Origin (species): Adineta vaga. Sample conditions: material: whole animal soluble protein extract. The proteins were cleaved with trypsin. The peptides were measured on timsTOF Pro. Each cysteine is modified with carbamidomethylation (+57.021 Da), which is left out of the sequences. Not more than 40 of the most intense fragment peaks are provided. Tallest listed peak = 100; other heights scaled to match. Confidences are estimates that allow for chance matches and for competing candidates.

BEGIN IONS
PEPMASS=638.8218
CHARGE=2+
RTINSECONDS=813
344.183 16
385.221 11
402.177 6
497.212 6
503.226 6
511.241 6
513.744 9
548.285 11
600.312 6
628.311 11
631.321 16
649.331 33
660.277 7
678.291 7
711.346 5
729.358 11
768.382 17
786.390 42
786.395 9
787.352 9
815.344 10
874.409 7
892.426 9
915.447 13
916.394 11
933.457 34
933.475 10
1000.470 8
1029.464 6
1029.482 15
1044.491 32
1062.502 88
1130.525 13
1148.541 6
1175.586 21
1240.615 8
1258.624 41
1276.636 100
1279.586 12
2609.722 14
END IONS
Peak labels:
385.221 y3+ +HTK
548.285 y4+ +Y
649.331 y5+ +T
786.390 y6+ +H
933.457 y7+ +F
1062.502 y8+ +E
1175.586 y9+ +I
344.183 b3+ +TIE
628.311 b5+ +FH
729.358 b6+ +T
892.426 b7+ +Y
1029.482 b8+ +H
1130.525 b9+ +T
631.321 y5-H2O+
768.382 y6-H2O+
915.447 y7-H2O+
1044.491 y8-H2O+
711.346 b6-H2O+
874.409 b7-H2O+
600.312 a5+
1276.636 parent+
402.177 int HTY
503.226 int TYHT
ID: TIEFHTYHTK (high)
Modifications: none; Formula: C59H85N15O17; Calculated mass: 1275.6248 Da; Share of listed intensity explained: 75%; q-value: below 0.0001; Measured neutral mass: 1275.629 Da; Order taken from the database: none